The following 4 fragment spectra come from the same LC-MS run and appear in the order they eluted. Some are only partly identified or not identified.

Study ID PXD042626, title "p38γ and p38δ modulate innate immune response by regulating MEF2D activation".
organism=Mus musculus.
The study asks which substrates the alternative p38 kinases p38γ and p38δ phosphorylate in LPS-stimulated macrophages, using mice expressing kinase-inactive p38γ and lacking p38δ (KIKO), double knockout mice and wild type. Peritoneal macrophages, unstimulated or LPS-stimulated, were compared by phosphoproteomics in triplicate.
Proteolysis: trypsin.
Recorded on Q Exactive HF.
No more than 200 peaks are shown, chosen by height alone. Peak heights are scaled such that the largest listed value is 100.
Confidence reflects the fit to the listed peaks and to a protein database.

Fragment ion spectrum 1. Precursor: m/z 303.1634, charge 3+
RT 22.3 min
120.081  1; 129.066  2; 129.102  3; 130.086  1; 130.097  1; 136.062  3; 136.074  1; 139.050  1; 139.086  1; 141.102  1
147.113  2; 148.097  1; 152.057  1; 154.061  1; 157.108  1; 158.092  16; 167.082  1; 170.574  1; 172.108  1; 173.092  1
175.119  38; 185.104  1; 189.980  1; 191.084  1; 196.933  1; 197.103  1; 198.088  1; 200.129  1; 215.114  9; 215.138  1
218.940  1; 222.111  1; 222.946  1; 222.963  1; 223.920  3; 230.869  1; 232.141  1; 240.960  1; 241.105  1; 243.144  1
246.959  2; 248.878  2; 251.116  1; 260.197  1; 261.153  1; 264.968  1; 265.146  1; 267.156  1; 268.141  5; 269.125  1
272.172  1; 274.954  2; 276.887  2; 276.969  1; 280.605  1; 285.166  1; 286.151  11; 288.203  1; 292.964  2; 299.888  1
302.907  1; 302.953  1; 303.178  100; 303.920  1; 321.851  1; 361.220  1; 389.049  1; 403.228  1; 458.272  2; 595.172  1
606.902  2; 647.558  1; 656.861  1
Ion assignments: -
Top hit: unknown
Precursor neutral mass: 906.468 Da

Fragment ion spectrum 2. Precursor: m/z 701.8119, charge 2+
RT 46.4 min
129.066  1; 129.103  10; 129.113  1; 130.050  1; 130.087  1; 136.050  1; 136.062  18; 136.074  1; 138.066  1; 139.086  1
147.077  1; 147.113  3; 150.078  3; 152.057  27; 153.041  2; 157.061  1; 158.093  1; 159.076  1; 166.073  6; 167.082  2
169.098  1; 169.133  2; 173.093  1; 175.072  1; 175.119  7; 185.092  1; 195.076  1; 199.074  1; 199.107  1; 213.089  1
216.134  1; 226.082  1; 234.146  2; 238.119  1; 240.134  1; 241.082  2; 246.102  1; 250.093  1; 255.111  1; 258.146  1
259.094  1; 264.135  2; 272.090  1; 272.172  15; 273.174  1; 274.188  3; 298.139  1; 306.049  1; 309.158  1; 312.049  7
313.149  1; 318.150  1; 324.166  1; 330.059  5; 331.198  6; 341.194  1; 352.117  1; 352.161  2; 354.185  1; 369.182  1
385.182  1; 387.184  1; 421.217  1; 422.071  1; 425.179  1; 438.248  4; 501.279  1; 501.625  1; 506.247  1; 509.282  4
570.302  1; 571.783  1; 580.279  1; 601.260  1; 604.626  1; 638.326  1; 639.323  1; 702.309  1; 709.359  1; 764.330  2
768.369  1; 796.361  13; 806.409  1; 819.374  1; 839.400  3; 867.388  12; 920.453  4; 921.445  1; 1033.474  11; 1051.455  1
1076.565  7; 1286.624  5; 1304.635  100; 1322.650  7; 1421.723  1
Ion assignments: 175.119 y1, 272.172 y2, 385.182 b3, 796.361 b8, 867.388 b9, 158.093 y1-NH3, 341.194 y3-H3PO4, 438.248 y4-H3PO4, 509.282 y5-H3PO4, 638.326 y6-H3PO4, 709.359 y7-H3PO4, 806.409 y8-H3PO4, 920.453 y10-H3PO4, 1076.565 y11-H3PO4, 425.179 b4-NH3, 1033.474 b11-H3PO4, 839.400 a9, 298.139 int. PAE, 129.113 immonium R, 273.174 y2 M+1
Top hit: (ac)-ADRGGPAEAPS(ph)PR
Chance of being right: 99%
Chemical formula: C54H88N19O23P; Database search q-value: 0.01; Precursor neutral mass: 1401.609 Da

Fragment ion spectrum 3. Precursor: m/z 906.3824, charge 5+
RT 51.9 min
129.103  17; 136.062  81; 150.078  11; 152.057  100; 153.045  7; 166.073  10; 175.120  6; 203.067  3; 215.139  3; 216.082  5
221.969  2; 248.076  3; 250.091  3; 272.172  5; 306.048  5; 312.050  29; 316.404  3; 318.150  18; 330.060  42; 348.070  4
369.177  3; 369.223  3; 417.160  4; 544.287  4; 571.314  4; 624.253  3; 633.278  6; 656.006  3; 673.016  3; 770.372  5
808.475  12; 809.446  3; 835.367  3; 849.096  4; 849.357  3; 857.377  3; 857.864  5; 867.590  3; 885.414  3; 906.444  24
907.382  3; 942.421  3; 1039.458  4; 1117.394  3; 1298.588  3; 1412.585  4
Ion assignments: -
Top hit: no peptide assigned
Precursor neutral mass: 4526.876 Da

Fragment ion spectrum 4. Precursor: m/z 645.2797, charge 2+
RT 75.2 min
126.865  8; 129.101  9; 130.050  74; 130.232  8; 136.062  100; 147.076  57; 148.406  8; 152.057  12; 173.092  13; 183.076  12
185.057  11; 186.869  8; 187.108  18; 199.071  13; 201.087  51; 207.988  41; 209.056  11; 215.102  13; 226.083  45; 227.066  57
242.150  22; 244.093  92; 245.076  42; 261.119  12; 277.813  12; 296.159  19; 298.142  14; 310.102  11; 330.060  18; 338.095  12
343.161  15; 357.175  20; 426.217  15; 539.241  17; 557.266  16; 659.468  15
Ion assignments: 147.076 y1, 261.119 y2, 201.087 b2, 557.266 b5, 130.050 y1-NH3, 244.093 y2-NH3, 183.076 b2-H2O, 296.159 b3-H2O, 539.241 b5-H2O, 173.092 a2, 343.161 int. QDV, 357.175 int. LQD
Top hit: EALQDVEDENQ
Chance of being right: 85%
Chemical formula: C51H80N14O25; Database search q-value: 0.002; Precursor neutral mass: 1288.545 Da